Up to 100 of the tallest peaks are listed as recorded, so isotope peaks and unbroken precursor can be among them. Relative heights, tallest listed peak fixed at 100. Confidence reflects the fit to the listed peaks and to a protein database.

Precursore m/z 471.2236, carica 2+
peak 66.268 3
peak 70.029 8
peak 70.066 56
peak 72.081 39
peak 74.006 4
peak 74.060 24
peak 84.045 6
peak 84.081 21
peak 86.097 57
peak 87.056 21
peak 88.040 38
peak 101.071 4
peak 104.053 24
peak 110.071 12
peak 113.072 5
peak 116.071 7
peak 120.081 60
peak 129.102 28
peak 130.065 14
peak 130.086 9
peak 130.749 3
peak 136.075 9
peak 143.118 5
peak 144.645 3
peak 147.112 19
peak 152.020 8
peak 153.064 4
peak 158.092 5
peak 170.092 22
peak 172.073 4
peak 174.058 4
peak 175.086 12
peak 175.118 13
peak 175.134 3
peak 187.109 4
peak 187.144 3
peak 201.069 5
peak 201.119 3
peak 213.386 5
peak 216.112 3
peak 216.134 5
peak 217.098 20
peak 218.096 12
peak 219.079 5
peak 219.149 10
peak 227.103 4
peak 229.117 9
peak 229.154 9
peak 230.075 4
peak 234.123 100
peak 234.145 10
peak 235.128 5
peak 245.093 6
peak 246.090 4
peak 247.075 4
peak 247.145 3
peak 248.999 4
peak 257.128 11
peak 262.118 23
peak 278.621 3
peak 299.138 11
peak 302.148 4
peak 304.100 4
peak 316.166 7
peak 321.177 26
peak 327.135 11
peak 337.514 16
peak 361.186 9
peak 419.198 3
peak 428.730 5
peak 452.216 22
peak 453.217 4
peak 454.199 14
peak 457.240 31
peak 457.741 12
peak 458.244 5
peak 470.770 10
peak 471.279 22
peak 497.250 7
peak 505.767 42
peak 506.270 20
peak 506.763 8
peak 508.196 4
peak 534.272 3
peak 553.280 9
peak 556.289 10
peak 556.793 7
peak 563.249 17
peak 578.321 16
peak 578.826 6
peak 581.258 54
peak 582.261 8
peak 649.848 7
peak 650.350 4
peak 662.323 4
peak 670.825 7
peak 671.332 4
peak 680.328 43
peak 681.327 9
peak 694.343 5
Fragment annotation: y1 = 147.11, y2 = 234.15, y3 = 321.18, y4 = 452.22, y5 = 581.26, y6 = 680.33, b2 = 262.12, b3 = 361.19, y1-H2O = 129.10, y1-NH3 = 130.09, y2-H2O = 216.13, y4-NH3++ = 218.10, y5-H2O = 563.25, y6-H2O = 662.32, b2-NH3 = 245.09, a1 = 87.06, a2 = 234.12, int. MS-H2O = 201.07, int. MS = 219.08, int. FV-CO = 219.15, int. VE = 229.12, int. FV = 247.15, imm V = 72.08, imm E-H2O = 84.05, imm K-NH3 = 84.08, imm M = 104.05, imm F = 120.08, a2 isotope = 235.13, y4 isotope = 453.22, y5 isotope = 582.26, y6 isotope = 681.33
ID: NFVEMSSK (confidence 99%)
PTMs: none; Formula: C40H64N10O14S; Theoretical neutral mass: 940.4324 Da; Precursor mass error: +0.2 ppm; Intensity explained: 46%; Backbone bonds with an ion: 6 of 7; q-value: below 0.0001; Measured neutral mass: 940.433 Da; Order not shown by the fragments: N1-F2

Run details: The analysed material came from Maribacter sp. MAR_2009_72. Recorded for this sample: strain: MAR_2009_72 (DSM 29384); material: cells; medium: HaHa_100V with 0.3 g/L casamino acids; treatment: galactose; dose: 2 g/L; time: harvest at OD600 0.25. Digestion protease: trypsin. Spectra were recorded on Q Exactive HF using HCD fragmentation.